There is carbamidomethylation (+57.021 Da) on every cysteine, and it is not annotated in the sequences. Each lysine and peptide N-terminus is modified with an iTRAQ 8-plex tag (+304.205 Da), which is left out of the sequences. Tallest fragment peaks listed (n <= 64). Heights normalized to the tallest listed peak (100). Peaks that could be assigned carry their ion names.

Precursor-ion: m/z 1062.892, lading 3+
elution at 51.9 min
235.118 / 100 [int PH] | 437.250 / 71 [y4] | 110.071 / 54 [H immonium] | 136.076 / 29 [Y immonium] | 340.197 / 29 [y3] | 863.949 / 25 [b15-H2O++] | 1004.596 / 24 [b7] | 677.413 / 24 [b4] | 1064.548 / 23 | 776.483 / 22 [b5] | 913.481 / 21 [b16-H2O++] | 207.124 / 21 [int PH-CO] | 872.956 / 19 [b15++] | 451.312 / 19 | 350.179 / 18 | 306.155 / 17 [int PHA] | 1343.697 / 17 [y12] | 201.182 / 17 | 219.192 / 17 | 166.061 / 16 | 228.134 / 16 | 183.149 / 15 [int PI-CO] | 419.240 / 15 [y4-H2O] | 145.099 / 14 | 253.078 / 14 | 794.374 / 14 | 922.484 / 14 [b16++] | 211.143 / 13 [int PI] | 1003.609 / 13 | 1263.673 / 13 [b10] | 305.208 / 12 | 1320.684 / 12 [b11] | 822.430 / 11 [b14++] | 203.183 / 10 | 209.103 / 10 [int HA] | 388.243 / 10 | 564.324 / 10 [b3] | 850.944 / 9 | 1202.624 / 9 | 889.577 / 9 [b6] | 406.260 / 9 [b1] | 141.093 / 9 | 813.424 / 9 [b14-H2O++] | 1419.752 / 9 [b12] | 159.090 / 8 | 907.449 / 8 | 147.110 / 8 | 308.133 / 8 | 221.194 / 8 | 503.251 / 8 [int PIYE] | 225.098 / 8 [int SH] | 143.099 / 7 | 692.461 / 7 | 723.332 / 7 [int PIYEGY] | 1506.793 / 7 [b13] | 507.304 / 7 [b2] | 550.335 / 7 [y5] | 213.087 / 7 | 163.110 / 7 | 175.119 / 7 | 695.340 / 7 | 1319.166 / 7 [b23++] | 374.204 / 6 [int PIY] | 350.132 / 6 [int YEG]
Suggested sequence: TTGIVLDSGDGVSHTVPIYEGYALPHAI
Probability: 99%
Modified residues: only the fixed ones
Chemical formula: C137[13C]7H224N35[15N]O45
Intensity explained: 68%
Cleavages seen: 17 of 27
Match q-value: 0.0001
Measured neutral mass: 3185.654 Da
Peptide ends: one end was not made by the enzyme

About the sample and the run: Sample origin: Penaeus vannamei. Sample details: material: hepatopancreas; treatment: white spot syndrome virus infection; time: 12 h post infection. Protease used: trypsin. Measured on Q Exactive HF.